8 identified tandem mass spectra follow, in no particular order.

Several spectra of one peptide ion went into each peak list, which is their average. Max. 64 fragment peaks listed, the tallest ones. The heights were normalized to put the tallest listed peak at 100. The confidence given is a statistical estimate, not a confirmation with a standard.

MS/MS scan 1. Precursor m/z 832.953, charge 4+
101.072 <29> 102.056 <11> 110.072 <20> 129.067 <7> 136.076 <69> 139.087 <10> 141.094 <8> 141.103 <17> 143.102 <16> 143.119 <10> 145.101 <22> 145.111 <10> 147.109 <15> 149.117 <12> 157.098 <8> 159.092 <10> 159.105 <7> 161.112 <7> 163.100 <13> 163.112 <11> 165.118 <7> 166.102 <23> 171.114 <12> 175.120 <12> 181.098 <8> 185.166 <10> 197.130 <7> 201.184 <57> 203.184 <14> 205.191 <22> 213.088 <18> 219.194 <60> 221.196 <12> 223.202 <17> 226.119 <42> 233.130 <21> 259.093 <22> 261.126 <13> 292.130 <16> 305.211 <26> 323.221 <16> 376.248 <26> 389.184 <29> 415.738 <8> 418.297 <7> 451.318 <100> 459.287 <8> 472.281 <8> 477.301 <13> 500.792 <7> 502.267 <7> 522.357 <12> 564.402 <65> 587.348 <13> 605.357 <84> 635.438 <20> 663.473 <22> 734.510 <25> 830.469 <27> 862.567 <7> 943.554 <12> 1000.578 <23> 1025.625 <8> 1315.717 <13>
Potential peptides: {"(itraq8)-ATQPQLGISDPYQLTEEQYQAVLK(itraq8)": "firm, 99%"}
Modified residues: an iTRAQ 8-plex tag on the N-terminus and an iTRAQ 8-plex tag on K24
Calculated mass: 3327.7812 Da
Share of listed intensity explained: 48%
Bond coverage: 13 of 23
Protein match: Bifunctional polyhydroxybutyrate synthase / ABC transporter periplasmic binding protein (ydcS, P76108)
Fragment annotation:
101.072 <29> [imm(Q)] 102.056 <11> [imm(E)] 110.072 <20> [unassigned] 129.067 <7> [unassigned] 136.076 <69> [imm(Y)] 139.087 <10> [unassigned] 141.094 <8> [unassigned] 141.103 <17> [unassigned] 143.102 <16> [unassigned] 143.119 <10> [unassigned] 145.101 <22> [unassigned] 145.111 <10> [unassigned] 147.109 <15> [unassigned] 149.117 <12> [unassigned] 157.098 <8> [unassigned] 159.092 <10> [unassigned] 159.105 <7> [unassigned] 161.112 <7> [unassigned] 163.100 <13> [unassigned] 163.112 <11> [unassigned] 165.118 <7> [unassigned] 166.102 <23> [unassigned] 171.114 <12> [unassigned] 175.120 <12> [unassigned] 181.098 <8> [unassigned] 185.166 <10> [unassigned] 197.130 <7> [unassigned] 201.184 <57> [unassigned] 203.184 <14> [unassigned] 205.191 <22> [unassigned] 213.088 <18> [unassigned] 219.194 <60> [unassigned] 221.196 <12> [unassigned] 223.202 <17> [unassigned] 226.119 <42> [unassigned] 233.130 <21> [unassigned] 259.093 <22> [unassigned] 261.126 <13> [unassigned] 292.130 <16> [unassigned] 305.211 <26> [whole tag] 323.221 <16> [unassigned] 376.248 <26> [b1] 389.184 <29> [PYQ internal] 415.738 <8> [unassigned] 418.297 <7> [unassigned] 451.318 <100> [y1] 459.287 <8> [b2-H2O] 472.281 <8> [unassigned] 477.301 <13> [b2] 500.792 <7> [unassigned] 502.267 <7> [PYQL internal] 522.357 <12> [unassigned] 564.402 <65> [y2] 587.348 <13> [b3-H2O] 605.357 <84> [b3] 635.438 <20> [unassigned] 663.473 <22> [y3] 734.510 <25> [y4] 830.469 <27> [b5] 862.567 <7> [y5] 943.554 <12> [b6] 1000.578 <23> [b7] 1025.625 <8> [y6] 1315.717 <13> [b10]

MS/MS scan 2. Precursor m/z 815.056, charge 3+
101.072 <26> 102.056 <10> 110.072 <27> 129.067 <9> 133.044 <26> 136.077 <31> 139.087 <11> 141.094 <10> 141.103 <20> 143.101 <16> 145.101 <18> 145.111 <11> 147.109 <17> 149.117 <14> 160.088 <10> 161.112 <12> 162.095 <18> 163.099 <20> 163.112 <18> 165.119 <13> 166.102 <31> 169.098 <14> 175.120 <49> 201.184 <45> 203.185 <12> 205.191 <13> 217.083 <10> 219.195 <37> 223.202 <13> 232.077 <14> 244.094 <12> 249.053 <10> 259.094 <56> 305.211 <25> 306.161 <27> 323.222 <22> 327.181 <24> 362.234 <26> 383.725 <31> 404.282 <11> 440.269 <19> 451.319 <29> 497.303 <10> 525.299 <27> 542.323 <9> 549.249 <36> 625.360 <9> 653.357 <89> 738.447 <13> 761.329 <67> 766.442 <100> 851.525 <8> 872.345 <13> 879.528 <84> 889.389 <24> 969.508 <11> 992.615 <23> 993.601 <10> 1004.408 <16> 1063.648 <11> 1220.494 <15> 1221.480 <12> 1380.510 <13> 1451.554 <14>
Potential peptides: {"(itraq8)-GYQLLIAC(cam)SEDQPDNEMR": "firm, 99%"}
Modified residues: an iTRAQ 8-plex tag on the N-terminus and carbamidomethylation on C8
Calculated mass: 2442.1462 Da
Share of listed intensity explained: 57%
Bond coverage: 14 of 17
Protein match: Catabolite repressor/activator (cra, P0ACP1)
Fragment annotation:
101.072 <26> [imm(Q)] 102.056 <10> [imm(E)] 110.072 <27> [unassigned] 129.067 <9> [unassigned] 133.044 <26> [imm(C(cam))] 136.077 <31> [imm(Y)] 139.087 <11> [unassigned] 141.094 <10> [unassigned] 141.103 <20> [unassigned] 143.101 <16> [unassigned] 145.101 <18> [unassigned] 145.111 <11> [unassigned] 147.109 <17> [unassigned] 149.117 <14> [unassigned] 160.088 <10> [unassigned] 161.112 <12> [unassigned] 162.095 <18> [unassigned] 163.099 <20> [unassigned] 163.112 <18> [unassigned] 165.119 <13> [unassigned] 166.102 <31> [unassigned] 169.098 <14> [unassigned] 175.120 <49> [y1] 201.184 <45> [unassigned] 203.185 <12> [unassigned] 205.191 <13> [unassigned] 217.083 <10> [SE internal] 219.195 <37> [unassigned] 223.202 <13> [unassigned] 232.077 <14> [AC(cam) internal] 244.094 <12> [DQ internal] 249.053 <10> [unassigned] 259.094 <56> [unassigned] 305.211 <25> [whole tag] 306.161 <27> [y2] 323.222 <22> [unassigned] 327.181 <24> [unassigned] 362.234 <26> [b1] 383.725 <31> [unassigned] 404.282 <11> [unassigned] 440.269 <19> [unassigned] 451.319 <29> [unassigned] 497.303 <10> [a2] 525.299 <27> [b2] 542.323 <9> [unassigned] 549.249 <36> [y4] 625.360 <9> [a3] 653.357 <89> [b3] 738.447 <13> [a4] 761.329 <67> [y6] 766.442 <100> [b4] 851.525 <8> [a5] 872.345 <13> [y7-NH3] 879.528 <84> [b5] 889.389 <24> [y7] 969.508 <11> [unassigned] 992.615 <23> [b6] 993.601 <10> [unassigned] 1004.408 <16> [y8] 1063.648 <11> [b7] 1220.494 <15> [y10] 1221.480 <12> [y10 13C] 1380.510 <13> [y11] 1451.554 <14> [y12]

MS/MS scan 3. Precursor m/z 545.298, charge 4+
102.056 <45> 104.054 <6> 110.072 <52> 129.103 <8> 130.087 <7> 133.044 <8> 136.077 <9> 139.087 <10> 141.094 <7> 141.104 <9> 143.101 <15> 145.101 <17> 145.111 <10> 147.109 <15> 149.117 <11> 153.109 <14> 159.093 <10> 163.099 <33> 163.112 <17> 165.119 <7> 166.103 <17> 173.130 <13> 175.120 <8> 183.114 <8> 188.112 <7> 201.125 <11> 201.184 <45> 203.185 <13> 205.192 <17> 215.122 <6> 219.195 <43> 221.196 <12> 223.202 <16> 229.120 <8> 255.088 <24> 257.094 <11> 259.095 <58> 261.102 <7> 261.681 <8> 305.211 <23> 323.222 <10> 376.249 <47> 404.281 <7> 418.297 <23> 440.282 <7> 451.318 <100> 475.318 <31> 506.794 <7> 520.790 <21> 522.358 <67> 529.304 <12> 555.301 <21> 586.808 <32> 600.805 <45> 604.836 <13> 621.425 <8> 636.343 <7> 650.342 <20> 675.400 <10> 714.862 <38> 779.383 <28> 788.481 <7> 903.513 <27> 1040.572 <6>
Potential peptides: {"(itraq8)-AVEALDHC(cam)VEEVAK(itraq8)": "firm, 99%"}
Modified residues: an iTRAQ 8-plex tag on the N-terminus, carbamidomethylation on C8 and an iTRAQ 8-plex tag on K14
Calculated mass: 2177.1612 Da
Share of listed intensity explained: 53%
Bond coverage: 12 of 13
Protein match: 2,3-bisphosphoglycerate-independent phosphoglycerate mutase (gpmI, P37689)
Fragment annotation:
102.056 <45> [imm(E)] 104.054 <6> [unassigned] 110.072 <52> [imm(H)] 129.103 <8> [unassigned] 130.087 <7> [unassigned] 133.044 <8> [imm(C(cam))] 136.077 <9> [unassigned] 139.087 <10> [unassigned] 141.094 <7> [unassigned] 141.104 <9> [unassigned] 143.101 <15> [unassigned] 145.101 <17> [unassigned] 145.111 <10> [unassigned] 147.109 <15> [unassigned] 149.117 <11> [unassigned] 153.109 <14> [unassigned] 159.093 <10> [unassigned] 163.099 <33> [unassigned] 163.112 <17> [unassigned] 165.119 <7> [unassigned] 166.103 <17> [unassigned] 173.130 <13> [unassigned] 175.120 <8> [unassigned] 183.114 <8> [unassigned] 188.112 <7> [unassigned] 201.125 <11> [VE-CO internal] 201.184 <45> [unassigned] 203.185 <13> [unassigned] 205.192 <17> [unassigned] 215.122 <6> [unassigned] 219.195 <43> [unassigned] 221.196 <12> [unassigned] 223.202 <16> [unassigned] 229.120 <8> [VE internal] 255.088 <24> [unassigned] 257.094 <11> [unassigned] 259.095 <58> [EE internal] 261.102 <7> [unassigned] 261.681 <8> [y2^2+] 305.211 <23> [whole tag] 323.222 <10> [unassigned] 376.249 <47> [b1] 404.281 <7> [unassigned] 418.297 <23> [unassigned] 440.282 <7> [unassigned] 451.318 <100> [y1] 475.318 <31> [b2] 506.794 <7> [unassigned] 520.790 <21> [b7^2+] 522.358 <67> [y2] 529.304 <12> [unassigned] 555.301 <21> [unassigned] 586.808 <32> [unassigned] 600.805 <45> [b8^2+] 604.836 <13> [unassigned] 621.425 <8> [y3] 636.343 <7> [unassigned] 650.342 <20> [b9^2+] 675.400 <10> [b4] 714.862 <38> [b10^2+] 779.383 <28> [b11^2+] 788.481 <7> [b5] 903.513 <27> [b6] 1040.572 <6> [b7]

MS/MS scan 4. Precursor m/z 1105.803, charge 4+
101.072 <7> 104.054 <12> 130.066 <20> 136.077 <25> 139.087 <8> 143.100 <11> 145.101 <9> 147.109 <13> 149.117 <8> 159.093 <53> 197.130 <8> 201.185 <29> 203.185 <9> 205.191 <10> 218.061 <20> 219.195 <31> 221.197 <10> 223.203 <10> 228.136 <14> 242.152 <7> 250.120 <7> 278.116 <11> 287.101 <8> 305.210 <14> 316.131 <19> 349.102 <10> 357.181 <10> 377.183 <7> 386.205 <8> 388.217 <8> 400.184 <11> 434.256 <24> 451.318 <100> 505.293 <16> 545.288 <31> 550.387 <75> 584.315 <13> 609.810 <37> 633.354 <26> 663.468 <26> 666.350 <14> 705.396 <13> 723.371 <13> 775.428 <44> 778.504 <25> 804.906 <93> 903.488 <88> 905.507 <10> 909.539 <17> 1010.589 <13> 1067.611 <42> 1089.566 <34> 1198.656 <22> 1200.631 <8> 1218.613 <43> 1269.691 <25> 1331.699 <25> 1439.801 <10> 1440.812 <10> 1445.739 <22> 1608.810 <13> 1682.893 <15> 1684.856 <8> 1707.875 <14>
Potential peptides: {"(itraq8)-EAQAAQWELNYVALDGNIGC(cam)MVN(deam)GAGLAMGTMDIVK(itraq8)": "good, 90%", "(itraq8)-EAQAAQWELNYVALDGN(deam)IGC(cam)MVNGAGLAMGTMDIVK(itraq8)": "speculative, 10%"}
Same sequence; the site is what is uncertain.
Modified residues: an iTRAQ 8-plex tag on the N-terminus, carbamidomethylation on C20, deamidation on N23 and an iTRAQ 8-plex tag on K36
Calculated mass: 4419.1833 Da
Share of listed intensity explained: 69%
Bond coverage: 22 of 35
Protein match: Succinate--CoA ligase [ADP-forming] subunit beta (sucC, P0A836)
Fragment annotation (top candidate):
101.072 <7> [imm(Q)] 104.054 <12> [imm(M)] 130.066 <20> [unassigned] 136.077 <25> [imm(Y)] 139.087 <8> [unassigned] 143.100 <11> [unassigned] 145.101 <9> [unassigned] 147.109 <13> [unassigned] 149.117 <8> [unassigned] 159.093 <53> [imm(W)] 197.130 <8> [unassigned] 201.185 <29> [unassigned] 203.185 <9> [unassigned] 205.191 <10> [unassigned] 218.061 <20> [GC(cam) internal] 219.195 <31> [unassigned] 221.197 <10> [unassigned] 223.203 <10> [unassigned] 228.136 <14> [LN internal] 242.152 <7> [AGL internal] 250.120 <7> [NY-CO internal] 278.116 <11> [NY internal] 287.101 <8> [DGN internal] 305.210 <14> [whole tag] 316.131 <19> [WE internal] 349.102 <10> [GC(cam)M internal] 357.181 <10> [ELN internal] 377.183 <7> [NYV internal] 386.205 <8> [unassigned] 388.217 <8> [unassigned] 400.184 <11> [LDGN internal] 434.256 <24> [b1] 451.318 <100> [y1] 505.293 <16> [b2] 545.288 <31> [unassigned] 550.387 <75> [y2] 584.315 <13> [unassigned] 609.810 <37> [unassigned] 633.354 <26> [b3] 663.468 <26> [y3] 666.350 <14> [unassigned] 705.396 <13> [unassigned] 723.371 <13> [unassigned] 775.428 <44> [b5] 778.504 <25> [y4] 804.906 <93> [unassigned] 903.488 <88> [b6] 905.507 <10> [unassigned] 909.539 <17> [y5] 1010.589 <13> [y6] 1067.611 <42> [y7] 1089.566 <34> [b7] 1198.656 <22> [y8] 1200.631 <8> [unassigned] 1218.613 <43> [b8] 1269.691 <25> [y9] 1331.699 <25> [b9] 1439.801 <10> [y11] 1440.812 <10> [y11 13C] 1445.739 <22> [b10] 1608.810 <13> [b11] 1682.893 <15> [y14] 1684.856 <8> [unassigned] 1707.875 <14> [b12]

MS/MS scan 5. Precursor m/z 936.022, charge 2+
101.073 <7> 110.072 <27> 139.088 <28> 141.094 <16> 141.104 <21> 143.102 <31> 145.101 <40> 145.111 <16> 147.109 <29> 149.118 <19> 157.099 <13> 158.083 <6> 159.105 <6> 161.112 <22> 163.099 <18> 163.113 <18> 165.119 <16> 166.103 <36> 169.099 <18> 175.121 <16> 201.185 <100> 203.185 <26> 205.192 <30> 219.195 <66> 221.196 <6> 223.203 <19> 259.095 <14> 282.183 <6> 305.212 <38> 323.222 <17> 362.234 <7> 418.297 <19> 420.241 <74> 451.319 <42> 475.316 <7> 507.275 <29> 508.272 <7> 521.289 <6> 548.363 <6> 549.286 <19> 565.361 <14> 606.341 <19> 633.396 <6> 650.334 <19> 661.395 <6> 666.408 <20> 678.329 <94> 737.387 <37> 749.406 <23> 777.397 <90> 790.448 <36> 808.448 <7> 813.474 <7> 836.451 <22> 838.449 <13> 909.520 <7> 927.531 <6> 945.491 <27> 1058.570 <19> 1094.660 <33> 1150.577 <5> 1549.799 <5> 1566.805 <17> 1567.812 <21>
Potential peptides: {"(itraq8)-DEEVPALFTNK(itraq8)": "firm, 99%"}
Modified residues: an iTRAQ 8-plex tag on the N-terminus and an iTRAQ 8-plex tag on K11
Calculated mass: 1870.0298 Da
Share of listed intensity explained: 36%
Bond coverage: 9 of 10
Protein match: Hydrogenase 2 maturation protease (hybD, P37182)
Fragment annotation:
101.073 <7> [unassigned] 110.072 <27> [unassigned] 139.088 <28> [unassigned] 141.094 <16> [unassigned] 141.104 <21> [unassigned] 143.102 <31> [unassigned] 145.101 <40> [unassigned] 145.111 <16> [unassigned] 147.109 <29> [unassigned] 149.118 <19> [unassigned] 157.099 <13> [unassigned] 158.083 <6> [unassigned] 159.105 <6> [unassigned] 161.112 <22> [unassigned] 163.099 <18> [unassigned] 163.113 <18> [unassigned] 165.119 <16> [unassigned] 166.103 <36> [unassigned] 169.099 <18> [unassigned] 175.121 <16> [unassigned] 201.185 <100> [unassigned] 203.185 <26> [unassigned] 205.192 <30> [unassigned] 219.195 <66> [unassigned] 221.196 <6> [unassigned] 223.203 <19> [unassigned] 259.095 <14> [unassigned] 282.183 <6> [PAL internal] 305.212 <38> [whole tag] 323.222 <17> [unassigned] 362.234 <7> [unassigned] 418.297 <19> [unassigned] 420.241 <74> [b1] 451.319 <42> [y1] 475.316 <7> [unassigned] 507.275 <29> [unassigned] 508.272 <7> [unassigned] 521.289 <6> [a2] 548.363 <6> [unassigned] 549.286 <19> [b2] 565.361 <14> [y2] 606.341 <19> [unassigned] 633.396 <6> [unassigned] 650.334 <19> [a3] 661.395 <6> [unassigned] 666.408 <20> [y3] 678.329 <94> [b3] 737.387 <37> [unassigned] 749.406 <23> [a4] 777.397 <90> [b4] 790.448 <36> [unassigned] 808.448 <7> [unassigned] 813.474 <7> [y4] 836.451 <22> [unassigned] 838.449 <13> [unassigned] 909.520 <7> [unassigned] 927.531 <6> [unassigned] 945.491 <27> [b6] 1058.570 <19> [b7] 1094.660 <33> [y7] 1150.577 <5> [unassigned] 1549.799 <5> [unassigned] 1566.805 <17> [unassigned] 1567.812 <21> [unassigned]

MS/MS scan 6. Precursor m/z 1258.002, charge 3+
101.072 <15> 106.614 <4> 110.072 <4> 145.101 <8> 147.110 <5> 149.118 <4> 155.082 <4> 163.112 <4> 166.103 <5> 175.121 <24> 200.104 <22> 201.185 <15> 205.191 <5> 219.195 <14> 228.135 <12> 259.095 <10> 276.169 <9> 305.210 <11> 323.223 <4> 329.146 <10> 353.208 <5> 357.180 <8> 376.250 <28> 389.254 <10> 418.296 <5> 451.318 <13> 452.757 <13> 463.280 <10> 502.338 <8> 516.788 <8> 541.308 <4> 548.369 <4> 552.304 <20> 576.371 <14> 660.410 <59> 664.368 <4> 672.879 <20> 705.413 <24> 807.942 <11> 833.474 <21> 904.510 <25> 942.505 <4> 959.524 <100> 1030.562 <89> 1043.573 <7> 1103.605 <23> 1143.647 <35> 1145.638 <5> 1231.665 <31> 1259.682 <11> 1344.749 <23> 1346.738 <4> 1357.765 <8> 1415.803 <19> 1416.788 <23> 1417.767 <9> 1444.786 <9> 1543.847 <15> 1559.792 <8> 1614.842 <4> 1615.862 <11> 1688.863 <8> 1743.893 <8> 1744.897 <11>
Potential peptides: {"(itraq8)-ASLEQAQAQLAQAELN(deam)LQDSTLIAPSDGTLLTR": "firm, 99%"}
Modified residues: an iTRAQ 8-plex tag on the N-terminus and deamidation on N16
Calculated mass: 3770.9845 Da
Share of listed intensity explained: 70%
Bond coverage: 21 of 32
Protein match: UPF0194 membrane protein YbhG (ybhG, P75777)
Fragment annotation:
101.072 <15> [imm(Q)] 106.614 <4> [unassigned] 110.072 <4> [unassigned] 145.101 <8> [unassigned] 147.110 <5> [unassigned] 149.118 <4> [unassigned] 155.082 <4> [unassigned] 163.112 <4> [unassigned] 166.103 <5> [unassigned] 175.121 <24> [y1] 200.104 <22> [QA internal] 201.185 <15> [unassigned] 205.191 <5> [unassigned] 219.195 <14> [unassigned] 228.135 <12> [unassigned] 259.095 <10> [unassigned] 276.169 <9> [y2] 305.210 <11> [whole tag] 323.223 <4> [unassigned] 329.146 <10> [EQA internal] 353.208 <5> [unassigned] 357.180 <8> [N(deam)LQ internal] 376.250 <28> [b1] 389.254 <10> [y3] 418.296 <5> [unassigned] 451.318 <13> [unassigned] 452.757 <13> [unassigned] 463.280 <10> [b2] 502.338 <8> [y4] 516.788 <8> [unassigned] 541.308 <4> [unassigned] 548.369 <4> [a3] 552.304 <20> [unassigned] 576.371 <14> [b3] 660.410 <59> [y6] 664.368 <4> [unassigned] 672.879 <20> [unassigned] 705.413 <24> [b4] 807.942 <11> [unassigned] 833.474 <21> [b5] 904.510 <25> [b6] 942.505 <4> [y9-NH3] 959.524 <100> [y9] 1030.562 <89> [y10] 1043.573 <7> [unassigned] 1103.605 <23> [b8] 1143.647 <35> [y11] 1145.638 <5> [unassigned] 1231.665 <31> [b9] 1259.682 <11> [unassigned] 1344.749 <23> [b10] 1346.738 <4> [unassigned] 1357.765 <8> [y13] 1415.803 <19> [b11] 1416.788 <23> [b11 13C] 1417.767 <9> [unassigned] 1444.786 <9> [y14] 1543.847 <15> [b12] 1559.792 <8> [unassigned] 1614.842 <4> [unassigned] 1615.862 <11> [unassigned] 1688.863 <8> [unassigned] 1743.893 <8> [unassigned] 1744.897 <11> [unassigned]

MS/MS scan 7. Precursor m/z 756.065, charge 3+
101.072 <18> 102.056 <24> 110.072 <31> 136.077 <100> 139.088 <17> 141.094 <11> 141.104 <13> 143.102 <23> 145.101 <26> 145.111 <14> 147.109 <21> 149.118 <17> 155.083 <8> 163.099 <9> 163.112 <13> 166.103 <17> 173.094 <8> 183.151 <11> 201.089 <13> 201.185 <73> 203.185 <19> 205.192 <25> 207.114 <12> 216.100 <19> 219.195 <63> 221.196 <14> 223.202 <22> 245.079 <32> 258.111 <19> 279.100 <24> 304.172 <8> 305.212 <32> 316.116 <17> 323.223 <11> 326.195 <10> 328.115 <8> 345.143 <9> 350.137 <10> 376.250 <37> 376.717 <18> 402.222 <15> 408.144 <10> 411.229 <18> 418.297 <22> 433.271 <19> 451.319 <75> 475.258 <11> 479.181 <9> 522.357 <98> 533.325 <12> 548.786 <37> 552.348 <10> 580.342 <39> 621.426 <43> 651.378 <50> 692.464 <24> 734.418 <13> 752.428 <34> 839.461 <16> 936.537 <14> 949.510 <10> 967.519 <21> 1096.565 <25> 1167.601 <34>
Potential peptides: {"(itraq8)-AGFATSQEAYDEAVAK(itraq8)": "firm, 99%"}
Modified residues: an iTRAQ 8-plex tag on the N-terminus and an iTRAQ 8-plex tag on K16
Calculated mass: 2265.1739 Da
Share of listed intensity explained: 61%
Bond coverage: 14 of 15
Protein match: Glutathionyl-hydroquinone reductase YqjG (yqjG, P42620)
Fragment annotation:
101.072 <18> [imm(Q)] 102.056 <24> [imm(E)] 110.072 <31> [unassigned] 136.077 <100> [imm(Y)] 139.088 <17> [unassigned] 141.094 <11> [unassigned] 141.104 <13> [unassigned] 143.102 <23> [unassigned] 145.101 <26> [AT-CO internal] 145.111 <14> [unassigned] 147.109 <21> [unassigned] 149.118 <17> [unassigned] 155.083 <8> [AT-H2O internal] 163.099 <9> [unassigned] 163.112 <13> [unassigned] 166.103 <17> [unassigned] 173.094 <8> [AT internal] 183.151 <11> [unassigned] 201.089 <13> [EA internal] 201.185 <73> [unassigned] 203.185 <19> [unassigned] 205.192 <25> [unassigned] 207.114 <12> [unassigned] 216.100 <19> [SQ internal] 219.195 <63> [unassigned] 221.196 <14> [unassigned] 223.202 <22> [unassigned] 245.079 <32> [DE internal] 258.111 <19> [QE internal] 279.100 <24> [YD internal] 304.172 <8> [unassigned] 305.212 <32> [whole tag] 316.116 <17> [DEA internal] 323.223 <11> [unassigned] 326.195 <10> [unassigned] 328.115 <8> [unassigned] 345.143 <9> [SQE internal] 350.137 <10> [AYD internal] 376.250 <37> [b1] 376.717 <18> [unassigned] 402.222 <15> [unassigned] 408.144 <10> [YDE internal] 411.229 <18> [unassigned] 418.297 <22> [unassigned] 433.271 <19> [b2] 451.319 <75> [y1] 475.258 <11> [unassigned] 479.181 <9> [EAYD internal] 522.357 <98> [y2] 533.325 <12> [unassigned] 548.786 <37> [unassigned] 552.348 <10> [a3] 580.342 <39> [b3] 621.426 <43> [y3] 651.378 <50> [b4] 692.464 <24> [y4] 734.418 <13> [b5-H2O] 752.428 <34> [b5] 839.461 <16> [b6] 936.537 <14> [y6] 949.510 <10> [b7-H2O] 967.519 <21> [b7] 1096.565 <25> [b8] 1167.601 <34> [b9]

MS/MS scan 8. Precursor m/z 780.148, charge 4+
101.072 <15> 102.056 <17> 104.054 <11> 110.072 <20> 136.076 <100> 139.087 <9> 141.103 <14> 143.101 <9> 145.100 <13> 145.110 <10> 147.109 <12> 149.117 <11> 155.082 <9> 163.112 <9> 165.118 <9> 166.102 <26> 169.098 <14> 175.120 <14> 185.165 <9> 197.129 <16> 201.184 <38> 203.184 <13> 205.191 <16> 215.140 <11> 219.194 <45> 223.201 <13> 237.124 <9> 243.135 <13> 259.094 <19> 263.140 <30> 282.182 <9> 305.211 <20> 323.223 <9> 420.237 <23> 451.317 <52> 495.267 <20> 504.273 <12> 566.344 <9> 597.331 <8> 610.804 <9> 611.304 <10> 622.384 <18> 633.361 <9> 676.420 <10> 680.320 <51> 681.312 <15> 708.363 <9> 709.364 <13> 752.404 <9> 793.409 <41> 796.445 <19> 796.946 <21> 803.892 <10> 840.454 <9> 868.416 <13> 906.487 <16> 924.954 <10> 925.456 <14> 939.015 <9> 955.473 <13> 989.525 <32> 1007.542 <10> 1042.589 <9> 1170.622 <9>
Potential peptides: {"(itraq8)-DMEILTYVLEGTVEHQDSMGNK(itraq8)": "firm, 99%"}
Modified residues: an iTRAQ 8-plex tag on the N-terminus and an iTRAQ 8-plex tag on K22
Calculated mass: 3116.5620 Da
Share of listed intensity explained: 55%
Bond coverage: 14 of 21
Protein match: Quercetin 2,3-dioxygenase (yhhW, P46852)
Fragment annotation:
101.072 <15> [imm(Q)] 102.056 <17> [imm(E)] 104.054 <11> [imm(M)] 110.072 <20> [imm(H)] 136.076 <100> [imm(Y)] 139.087 <9> [unassigned] 141.103 <14> [unassigned] 143.101 <9> [unassigned] 145.100 <13> [unassigned] 145.110 <10> [unassigned] 147.109 <12> [unassigned] 149.117 <11> [unassigned] 155.082 <9> [unassigned] 163.112 <9> [unassigned] 165.118 <9> [unassigned] 166.102 <26> [unassigned] 169.098 <14> [unassigned] 175.120 <14> [unassigned] 185.165 <9> [unassigned] 197.129 <16> [LT-H2O internal] 201.184 <38> [unassigned] 203.184 <13> [unassigned] 205.191 <16> [unassigned] 215.140 <11> [LT internal] 219.194 <45> [unassigned] 223.201 <13> [unassigned] 237.124 <9> [unassigned] 243.135 <13> [EI internal] 259.094 <19> [unassigned] 263.140 <30> [YV internal] 282.182 <9> [unassigned] 305.211 <20> [whole tag] 323.223 <9> [unassigned] 420.237 <23> [b1] 451.317 <52> [y1] 495.267 <20> [unassigned] 504.273 <12> [unassigned] 566.344 <9> [unassigned] 597.331 <8> [unassigned] 610.804 <9> [y8^2+] 611.304 <10> [y8^2+ 13C] 622.384 <18> [y3] 633.361 <9> [unassigned] 676.420 <10> [unassigned] 680.320 <51> [b3] 681.312 <15> [b3 13C] 708.363 <9> [unassigned] 709.364 <13> [unassigned] 752.404 <9> [unassigned] 793.409 <41> [b4] 796.445 <19> [unassigned] 796.946 <21> [unassigned] 803.892 <10> [y12^2+] 840.454 <9> [y5] 868.416 <13> [y13^2+] 906.487 <16> [b5] 924.954 <10> [y14^2+] 925.456 <14> [y14^2+ 13C] 939.015 <9> [unassigned] 955.473 <13> [y6] 989.525 <32> [b6-H2O] 1007.542 <10> [b6] 1042.589 <9> [unassigned] 1170.622 <9> [b7]

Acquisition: The specimen is from Escherichia coli. Acquired with HCD fragmentation.